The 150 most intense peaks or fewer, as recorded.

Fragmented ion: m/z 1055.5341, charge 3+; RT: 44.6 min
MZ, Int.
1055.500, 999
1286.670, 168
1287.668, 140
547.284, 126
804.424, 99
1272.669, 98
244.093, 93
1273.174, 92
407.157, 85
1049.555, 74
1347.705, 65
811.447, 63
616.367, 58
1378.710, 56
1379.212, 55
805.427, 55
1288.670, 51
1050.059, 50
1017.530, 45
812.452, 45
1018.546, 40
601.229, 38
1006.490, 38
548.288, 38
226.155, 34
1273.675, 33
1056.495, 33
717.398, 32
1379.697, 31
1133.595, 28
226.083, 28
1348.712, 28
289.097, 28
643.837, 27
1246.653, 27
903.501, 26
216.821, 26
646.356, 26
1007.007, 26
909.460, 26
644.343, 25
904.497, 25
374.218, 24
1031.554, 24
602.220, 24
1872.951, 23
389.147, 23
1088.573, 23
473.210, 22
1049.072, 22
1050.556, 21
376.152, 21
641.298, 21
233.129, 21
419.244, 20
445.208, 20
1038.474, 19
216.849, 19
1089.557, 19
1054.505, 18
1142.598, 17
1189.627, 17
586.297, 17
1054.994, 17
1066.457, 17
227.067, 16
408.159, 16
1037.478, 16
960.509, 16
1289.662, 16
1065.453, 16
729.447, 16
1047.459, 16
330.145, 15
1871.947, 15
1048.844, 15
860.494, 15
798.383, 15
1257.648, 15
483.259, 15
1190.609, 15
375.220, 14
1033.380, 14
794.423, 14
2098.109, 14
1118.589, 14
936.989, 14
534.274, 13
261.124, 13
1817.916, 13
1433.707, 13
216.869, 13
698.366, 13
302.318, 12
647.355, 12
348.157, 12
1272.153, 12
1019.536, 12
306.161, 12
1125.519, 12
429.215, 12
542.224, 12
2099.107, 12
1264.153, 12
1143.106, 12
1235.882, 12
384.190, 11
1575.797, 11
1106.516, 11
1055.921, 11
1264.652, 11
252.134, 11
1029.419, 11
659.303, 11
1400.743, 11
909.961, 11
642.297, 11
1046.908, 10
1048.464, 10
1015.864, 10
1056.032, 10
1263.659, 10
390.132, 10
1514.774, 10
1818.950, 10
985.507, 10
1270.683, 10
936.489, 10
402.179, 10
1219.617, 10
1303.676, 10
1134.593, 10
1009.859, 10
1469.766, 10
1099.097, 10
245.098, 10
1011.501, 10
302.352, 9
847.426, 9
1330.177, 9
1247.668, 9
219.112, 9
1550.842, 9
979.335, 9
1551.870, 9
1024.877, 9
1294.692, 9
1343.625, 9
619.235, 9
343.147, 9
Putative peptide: RLYQTGQIASGATPMNQTLDGTMLPATLSK 90%
Mods: none; Precursor error: -6.3 ppm; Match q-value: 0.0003; Stretches of unproven order: R1-Q7, G11-A12, P14-M15, N16-Q17, T18-L19, G21-T22, P25-K30
Annotation: {"1049.555": "precursor-H2O+++", "1347.705": "b13", "616.367": "y6", "1018.546": "y10", "1133.595": "y11", "1348.712": "b13 13C", "1246.653": "b12", "909.460": "b17++", "1031.554": "b9", "960.509": "b8", "729.447": "y7", "860.494": "y8", "1118.589": "b10", "1817.916": "b17", "1575.797": "b15", "909.961": "b17++ 13C", "1134.593": "y11 13C", "847.426": "b7"}

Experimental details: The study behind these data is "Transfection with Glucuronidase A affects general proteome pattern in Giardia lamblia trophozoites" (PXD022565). The sample derives from Giardia duodenalis assemblage B. Protein digestion was performed with trypsin. Instrument: Q Exactive HF; fragmentation: HCD.